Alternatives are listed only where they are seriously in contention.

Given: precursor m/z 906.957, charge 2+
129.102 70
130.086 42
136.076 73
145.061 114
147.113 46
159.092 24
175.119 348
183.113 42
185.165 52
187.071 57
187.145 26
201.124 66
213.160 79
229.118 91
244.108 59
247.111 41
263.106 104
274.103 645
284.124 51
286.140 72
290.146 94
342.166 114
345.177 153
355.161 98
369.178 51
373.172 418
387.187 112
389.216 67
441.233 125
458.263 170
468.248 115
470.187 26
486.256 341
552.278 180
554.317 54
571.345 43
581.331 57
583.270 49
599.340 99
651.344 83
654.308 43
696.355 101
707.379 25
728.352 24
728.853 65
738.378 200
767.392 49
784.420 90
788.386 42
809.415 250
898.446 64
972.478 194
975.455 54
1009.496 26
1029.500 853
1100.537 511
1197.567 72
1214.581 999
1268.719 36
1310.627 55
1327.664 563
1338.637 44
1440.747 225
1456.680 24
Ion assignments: 175.119: y1 +R, 290.146: y2 +D, 389.216: y3 +V, 552.278: y4 +Y, 651.344: y5 +V, 738.378: y6 +S, 809.415: y7 +A, 972.478: y8 +Y, 1029.500: y9 +G, 1100.537: y10 +A, 1214.581: y11 +N, 1327.664: y12 +L, 1440.747: y13 +L, 145.061: b2 +SG, 274.103: b3 +E, 373.172: b4 +V, 486.256: b5 +L, 599.340: b6 +L, 784.420: b8 +NA, 1310.627: y12-NH3, 355.161: b4-H2O, 468.248: b5-H2O, 581.331: b6-H2O, 696.355: b7-NH3, 767.392: b8-NH3, 345.177: a4, 458.263: a5, 571.345: a6, 898.446: precursor-NH3²⁺, 185.165: int VL-CO, 187.071: int GE, 201.124: int EV-CO, 213.160: int VL, 229.118: int EV, 286.140: int GEV, 136.076: Y immonium
Best hit: SGEVLLNAGYASVYVDR (confidence 0.99)
Modified residues: none; Share of listed intensity explained: 84%; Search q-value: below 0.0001; Order not fixed by the main ion series: S1-G2

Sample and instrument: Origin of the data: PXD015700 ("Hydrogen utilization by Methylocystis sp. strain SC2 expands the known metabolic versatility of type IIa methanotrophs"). The biological material was derived from Methylocystis hydrogenophila. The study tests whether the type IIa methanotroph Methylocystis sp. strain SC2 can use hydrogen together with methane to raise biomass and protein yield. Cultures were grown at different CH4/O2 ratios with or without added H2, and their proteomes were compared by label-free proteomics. Experimental condition: strain: SC2; material: cells. The protease here was trypsin. Tandem mass spectra were obtained on Q Exactive.